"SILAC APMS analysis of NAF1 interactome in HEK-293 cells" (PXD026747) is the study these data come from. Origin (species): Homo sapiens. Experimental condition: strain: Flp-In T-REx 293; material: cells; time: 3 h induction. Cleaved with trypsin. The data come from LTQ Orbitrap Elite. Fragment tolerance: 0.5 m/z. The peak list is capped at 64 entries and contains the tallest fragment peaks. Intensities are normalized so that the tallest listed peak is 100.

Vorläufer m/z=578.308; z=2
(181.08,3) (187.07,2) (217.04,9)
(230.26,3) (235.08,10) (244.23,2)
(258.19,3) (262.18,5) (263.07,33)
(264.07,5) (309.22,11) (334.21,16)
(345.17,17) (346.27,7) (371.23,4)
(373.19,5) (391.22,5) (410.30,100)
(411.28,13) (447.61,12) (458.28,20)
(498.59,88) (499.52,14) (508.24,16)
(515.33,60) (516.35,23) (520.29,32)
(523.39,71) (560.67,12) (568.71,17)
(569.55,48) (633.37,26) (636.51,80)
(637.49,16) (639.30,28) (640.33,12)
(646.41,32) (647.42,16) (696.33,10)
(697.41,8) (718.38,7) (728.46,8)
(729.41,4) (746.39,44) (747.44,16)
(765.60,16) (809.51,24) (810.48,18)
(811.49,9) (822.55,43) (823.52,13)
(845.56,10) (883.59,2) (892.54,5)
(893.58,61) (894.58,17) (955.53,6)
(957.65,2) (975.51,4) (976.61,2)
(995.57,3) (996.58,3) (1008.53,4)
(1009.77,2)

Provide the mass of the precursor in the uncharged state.
1154.601 Da, i.e. (m/z − 1.00728) × 2.

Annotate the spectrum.
mz,ion
181.08,y1
235.08,a2
263.07,b2
309.22,y2
334.21,b3
373.19,b4-18
391.22,b4
410.30,y3
411.28,y3 iso1
447.61,y8^2+
520.29,b5
523.39,y4
569.55,parent-18^2+
633.37,b6
636.51,y5
637.49,y5 iso1
718.38,a7
728.46,b7-18
746.39,b7
747.44,b7 iso1
765.60,y6
822.55,y7
823.52,y7 iso1
893.58,y8
894.58,y8 iso1
957.65,b9-18
975.51,b9
976.61,b9 iso1
1008.53,y9

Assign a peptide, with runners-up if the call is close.
FDAGELITQR[+6.0201], probability 99%

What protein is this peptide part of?
Prohibitin 1 (PHB1, P35232), residues 134 to 143.

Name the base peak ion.
What appears at m/z 410.30 is y3, namely the last 3 residues (TQR), charge 1+.

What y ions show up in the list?
y1, y2, y3, y4, y5, y6, y7, y8 and y9.